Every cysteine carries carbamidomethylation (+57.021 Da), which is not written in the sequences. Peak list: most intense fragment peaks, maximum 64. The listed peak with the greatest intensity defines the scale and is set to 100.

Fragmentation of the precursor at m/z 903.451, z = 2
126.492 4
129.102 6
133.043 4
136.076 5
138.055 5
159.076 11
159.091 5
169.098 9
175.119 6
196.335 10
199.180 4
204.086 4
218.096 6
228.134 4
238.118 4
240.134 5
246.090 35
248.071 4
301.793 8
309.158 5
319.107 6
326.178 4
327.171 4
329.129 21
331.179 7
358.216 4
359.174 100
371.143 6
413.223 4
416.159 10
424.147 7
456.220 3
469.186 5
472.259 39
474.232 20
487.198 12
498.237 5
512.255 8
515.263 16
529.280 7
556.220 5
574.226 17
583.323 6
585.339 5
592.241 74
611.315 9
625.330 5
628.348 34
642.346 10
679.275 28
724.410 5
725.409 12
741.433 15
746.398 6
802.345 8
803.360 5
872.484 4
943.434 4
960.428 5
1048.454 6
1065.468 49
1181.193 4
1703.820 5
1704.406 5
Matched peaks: b3 (359.174); y6 (592.241); y11 (1065.468); b4 (472.259); b2 (246.090); y7 (679.275); int. PAC (329.129); int. PAAFS (474.232); y6-H2O (574.226); b7 (741.433); int. PACSA (487.198); y2-H2O (159.076); int. SPAC (416.159); int. PA (169.098); y4 (424.147); a3 (331.179); int. ACS (319.107); a2 (218.096); b7-NH3 (724.410); b5 (585.339); int. PAA (240.134); b6-NH3 (625.330); int. MLI (358.216); C(cam) immonium (133.043); int. CS (248.071)
Likeliest peptide: NMLIIGVPAAFSPACSAS - good, 90%
Modifications: only the fixed ones | Elemental formula: C79H128N20O24S2 | Calculated mass: 1804.8852 Da | Share of listed intensity explained: 66% | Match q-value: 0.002 | Protein's organism: Sordaria macrospora | Neutral mass: 1804.887 Da | Peptide ends: one end was not made by the enzyme

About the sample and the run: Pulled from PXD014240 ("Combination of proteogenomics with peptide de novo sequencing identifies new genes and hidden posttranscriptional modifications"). The sample is from Sordaria macrospora. Sample details: strain: R19027 (wild type); genotype: wild type; genome: PRJNA391581; material: mycelium; time: 7 days; medium: BMM liquid medium; method: trypsin digestion, pH 8. The protease here was trypsin.